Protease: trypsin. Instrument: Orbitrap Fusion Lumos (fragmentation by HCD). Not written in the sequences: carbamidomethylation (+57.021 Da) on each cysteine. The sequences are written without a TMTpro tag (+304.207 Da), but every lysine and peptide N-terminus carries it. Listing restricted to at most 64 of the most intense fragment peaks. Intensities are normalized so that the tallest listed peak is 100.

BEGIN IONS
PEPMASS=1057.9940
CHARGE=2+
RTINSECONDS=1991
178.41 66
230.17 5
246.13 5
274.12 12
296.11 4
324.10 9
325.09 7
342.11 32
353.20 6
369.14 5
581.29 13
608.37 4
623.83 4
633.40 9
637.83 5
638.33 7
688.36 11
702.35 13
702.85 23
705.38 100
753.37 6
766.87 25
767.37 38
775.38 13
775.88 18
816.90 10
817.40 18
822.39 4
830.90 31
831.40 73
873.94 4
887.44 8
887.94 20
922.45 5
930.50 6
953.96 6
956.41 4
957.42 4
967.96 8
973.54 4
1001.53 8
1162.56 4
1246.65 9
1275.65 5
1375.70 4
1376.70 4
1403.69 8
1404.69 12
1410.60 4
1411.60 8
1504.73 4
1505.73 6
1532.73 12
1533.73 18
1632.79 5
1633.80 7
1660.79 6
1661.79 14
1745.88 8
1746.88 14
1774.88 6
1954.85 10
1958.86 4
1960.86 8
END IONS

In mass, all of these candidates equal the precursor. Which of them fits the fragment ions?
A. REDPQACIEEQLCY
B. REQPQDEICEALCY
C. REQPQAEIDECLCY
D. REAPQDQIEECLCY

A; REDPQACIEEQLCY. A count of matched b and y ions gives 14 for A, 4 for B, 4 for C and 5 for D.

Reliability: 99%
Matched peaks: y2-H2O = 324.10 | y2 = 342.11 | b7++ = 581.29 | b8++ = 637.83 | b8++ M+1 = 638.33 | b3-NH3 = 688.36 | b9++ = 702.35 | b3 = 705.38 | b10++ = 766.87 | b10++ M+1 = 767.37 | b11++ = 830.90 | b12++ = 887.44 | b5 = 930.50 | a6 = 973.54 | b6 = 1001.53 | a9 = 1375.70 | a9 M+1 = 1376.70 | b9 = 1403.69 | b9 M+1 = 1404.69 | y11 = 1410.60 | a10 = 1504.73 | a10 M+1 = 1505.73 | b10 = 1532.73 | b10 M+1 = 1533.73 | a11 = 1632.79 | a11 M+1 = 1633.80 | b11 = 1660.79